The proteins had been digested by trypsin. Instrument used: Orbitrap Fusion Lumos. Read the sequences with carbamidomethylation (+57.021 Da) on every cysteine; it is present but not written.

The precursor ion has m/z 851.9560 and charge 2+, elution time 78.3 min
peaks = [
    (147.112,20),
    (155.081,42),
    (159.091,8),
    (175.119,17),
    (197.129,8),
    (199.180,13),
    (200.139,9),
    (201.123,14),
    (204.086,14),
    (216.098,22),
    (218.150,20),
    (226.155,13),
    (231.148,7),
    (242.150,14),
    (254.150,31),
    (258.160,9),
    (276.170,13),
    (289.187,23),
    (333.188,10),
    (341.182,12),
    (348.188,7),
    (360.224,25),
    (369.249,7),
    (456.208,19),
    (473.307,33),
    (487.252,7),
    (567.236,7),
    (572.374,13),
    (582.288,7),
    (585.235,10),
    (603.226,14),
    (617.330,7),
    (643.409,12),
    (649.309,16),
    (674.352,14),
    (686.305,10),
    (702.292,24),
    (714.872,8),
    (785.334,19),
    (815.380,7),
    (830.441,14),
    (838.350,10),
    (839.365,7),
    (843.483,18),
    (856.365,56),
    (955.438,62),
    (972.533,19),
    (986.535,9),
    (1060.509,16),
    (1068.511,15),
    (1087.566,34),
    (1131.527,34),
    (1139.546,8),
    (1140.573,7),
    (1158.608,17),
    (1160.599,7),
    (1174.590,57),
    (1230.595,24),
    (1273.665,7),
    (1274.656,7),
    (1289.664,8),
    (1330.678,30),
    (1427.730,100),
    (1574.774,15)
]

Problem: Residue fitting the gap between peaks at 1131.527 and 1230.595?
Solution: They sit 99.068 apart, and that matches valine (V) (residue mass 99.068).

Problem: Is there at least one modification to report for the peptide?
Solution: No.

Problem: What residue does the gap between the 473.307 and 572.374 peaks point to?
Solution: A gap of 99.067 fits valine (V), residue mass 99.068.

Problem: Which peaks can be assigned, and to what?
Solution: y1 = 147.11, y2 = 218.15, y3 = 289.19, y4 = 360.22, y5 = 473.31, y6 = 572.37, y7 = 643.41, y9 = 843.48, y10 = 972.53, y11 = 1087.57, y12 = 1174.59, y13 = 1273.67, y14 = 1330.68, y15 = 1427.73, b2 = 276.17, b11 = 1131.53, b12 = 1230.60, y2-H2O = 200.14, y2-NH3 = 201.12, b2-H2O = 258.16, int. PG = 155.08, int. AAV = 242.15, int. PGV = 254.15, int. PGVS = 341.18, int. PGVSD = 456.21

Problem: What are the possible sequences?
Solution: KFPGVSDEEAAVLAAAK 99%
Probably mixed in: SQVTMATGVGVGPELMK (2+, m/z 852.94): b2 = 216.10, y5 = 617.33, y6 = 674.35, y8 = 830.44, y10 = 986.54, y12 = 1158.61